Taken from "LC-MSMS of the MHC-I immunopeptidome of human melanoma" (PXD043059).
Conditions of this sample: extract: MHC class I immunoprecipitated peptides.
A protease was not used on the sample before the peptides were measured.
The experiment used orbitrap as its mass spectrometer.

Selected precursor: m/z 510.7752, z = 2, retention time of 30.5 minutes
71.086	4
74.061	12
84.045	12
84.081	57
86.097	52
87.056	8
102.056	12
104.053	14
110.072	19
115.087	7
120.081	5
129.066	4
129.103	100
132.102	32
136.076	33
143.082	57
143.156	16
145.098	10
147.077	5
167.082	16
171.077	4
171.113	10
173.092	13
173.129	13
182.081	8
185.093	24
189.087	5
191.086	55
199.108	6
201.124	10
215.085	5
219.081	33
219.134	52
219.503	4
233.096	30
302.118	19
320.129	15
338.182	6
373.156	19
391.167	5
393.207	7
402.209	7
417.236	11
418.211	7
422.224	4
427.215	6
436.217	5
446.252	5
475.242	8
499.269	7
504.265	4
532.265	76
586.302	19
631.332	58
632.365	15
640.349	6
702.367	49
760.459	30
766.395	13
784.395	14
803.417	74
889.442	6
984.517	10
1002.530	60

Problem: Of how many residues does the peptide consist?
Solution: Peptide length = 9 residues.

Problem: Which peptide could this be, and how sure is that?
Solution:
1. EMKKSPTSL: 99%

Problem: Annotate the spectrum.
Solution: imm(T) 74.061; imm(E-H2O) 84.045; imm(K-NH3) 84.081; imm(L/I) 86.097; a1 102.056; imm(M) 104.053; y1 132.102; y2-H2O 201.124; y2 219.134; a2 233.096; y4 417.236; b8-H2O²⁺ 436.217; y8²⁺ 446.252; b4-H2O 499.269; y5 504.265; b5-H2O 586.302; y6 632.365; y7 760.459; b7-H2O 784.395; b8 889.442

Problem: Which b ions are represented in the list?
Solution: b8.

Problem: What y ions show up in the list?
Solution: y1, y2, y4, y5, y6, y7 and y8.